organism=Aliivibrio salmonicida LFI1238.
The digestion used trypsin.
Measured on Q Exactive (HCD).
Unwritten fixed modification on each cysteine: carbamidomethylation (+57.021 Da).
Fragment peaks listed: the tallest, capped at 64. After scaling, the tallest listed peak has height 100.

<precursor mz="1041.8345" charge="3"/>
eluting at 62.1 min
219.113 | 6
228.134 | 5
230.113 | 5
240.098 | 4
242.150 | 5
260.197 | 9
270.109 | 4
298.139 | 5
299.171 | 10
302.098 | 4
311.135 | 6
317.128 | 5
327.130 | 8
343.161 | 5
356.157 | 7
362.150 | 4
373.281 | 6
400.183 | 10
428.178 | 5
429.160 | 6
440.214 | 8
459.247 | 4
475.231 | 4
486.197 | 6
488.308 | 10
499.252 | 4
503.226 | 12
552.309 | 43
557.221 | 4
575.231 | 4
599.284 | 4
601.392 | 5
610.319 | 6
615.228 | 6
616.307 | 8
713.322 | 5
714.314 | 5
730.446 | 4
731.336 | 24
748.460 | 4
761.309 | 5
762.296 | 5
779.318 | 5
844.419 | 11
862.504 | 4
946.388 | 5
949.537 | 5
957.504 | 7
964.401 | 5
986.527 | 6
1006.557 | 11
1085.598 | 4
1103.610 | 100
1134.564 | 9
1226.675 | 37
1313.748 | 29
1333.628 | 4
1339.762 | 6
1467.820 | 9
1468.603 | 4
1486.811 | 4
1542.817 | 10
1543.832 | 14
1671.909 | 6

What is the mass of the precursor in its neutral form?
Taking the proton mass 1.00728 off the m/z and then multiplying by 3 gives 3122.482 Da.

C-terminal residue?
Lysine [K].

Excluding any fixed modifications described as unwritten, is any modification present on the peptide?
Modifications to report: none.

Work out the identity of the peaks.
260.197 -> y2 | 373.281 -> y3 | 488.308 -> y4 | 601.392 -> y5 | 748.460 -> y6 | 862.504 -> y7 | 949.537 -> y8 | 1006.557 -> y9 | 1103.610 -> y10 | 552.309 -> y10++ | 1313.748 -> y12 | 1542.817 -> y15 | 230.113 -> b2 | 575.231 -> b5 | 779.318 -> b7 | 964.401 -> b9 | 1468.603 -> b14 | 730.446 -> y6-H2O | 1085.598 -> y10-H2O | 428.178 -> b4-H2O | 429.160 -> b4-NH3 | 557.221 -> b5-H2O | 615.228 -> b6-NH3 | 761.309 -> b7-H2O | 762.296 -> b7-NH3 | 946.388 -> b9-H2O | 228.134 -> internal GIG | 270.109 -> internal GDP | 302.098 -> internal DEG | 317.128 -> internal CVG | 327.130 -> internal GGDP | 343.161 -> internal IGGD | 356.157 -> internal PGSN | 503.226 -> internal PGSNF | 616.307 -> internal PGSNFI | 1543.832 -> y15 M+1

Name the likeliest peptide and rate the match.
QTTDEGFGQSTCVGIGGDPIPGSNFIDILK, probability 99%

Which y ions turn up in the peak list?
y2, y3, y4, y5, y6, y7, y8, y9, y10, y12 and y15.

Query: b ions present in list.
b2, b5, b7, b9 and b14.

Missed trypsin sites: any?
Count: 0.

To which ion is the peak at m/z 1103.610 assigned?
Peak m/z 1103.610 -> y10: the last 10 residues (PGSNFIDILK), charge 1+.